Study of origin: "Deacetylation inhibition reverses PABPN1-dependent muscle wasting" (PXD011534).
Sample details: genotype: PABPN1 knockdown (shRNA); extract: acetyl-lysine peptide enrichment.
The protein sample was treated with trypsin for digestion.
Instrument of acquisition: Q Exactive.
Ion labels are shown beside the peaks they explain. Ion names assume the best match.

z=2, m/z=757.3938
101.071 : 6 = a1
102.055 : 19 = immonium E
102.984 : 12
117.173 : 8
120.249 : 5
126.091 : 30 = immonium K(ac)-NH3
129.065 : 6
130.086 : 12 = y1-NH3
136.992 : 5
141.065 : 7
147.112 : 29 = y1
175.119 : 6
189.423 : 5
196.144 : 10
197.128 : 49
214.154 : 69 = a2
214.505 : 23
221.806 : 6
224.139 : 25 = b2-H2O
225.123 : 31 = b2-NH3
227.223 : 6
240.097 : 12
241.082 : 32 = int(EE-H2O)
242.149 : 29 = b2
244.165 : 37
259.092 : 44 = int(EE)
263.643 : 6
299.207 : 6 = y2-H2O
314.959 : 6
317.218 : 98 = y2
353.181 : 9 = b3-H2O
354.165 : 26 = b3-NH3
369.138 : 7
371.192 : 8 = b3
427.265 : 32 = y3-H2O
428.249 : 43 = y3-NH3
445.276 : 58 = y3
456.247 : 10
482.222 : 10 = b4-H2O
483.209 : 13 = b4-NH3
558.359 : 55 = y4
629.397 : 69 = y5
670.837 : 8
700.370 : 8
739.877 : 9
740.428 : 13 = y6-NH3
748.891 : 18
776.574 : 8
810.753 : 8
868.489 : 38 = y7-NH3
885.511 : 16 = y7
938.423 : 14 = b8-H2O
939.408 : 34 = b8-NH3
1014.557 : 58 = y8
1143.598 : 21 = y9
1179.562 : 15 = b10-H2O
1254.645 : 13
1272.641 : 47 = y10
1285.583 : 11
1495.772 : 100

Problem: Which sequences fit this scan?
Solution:
  QLEEEQQALQK(ac)K - secure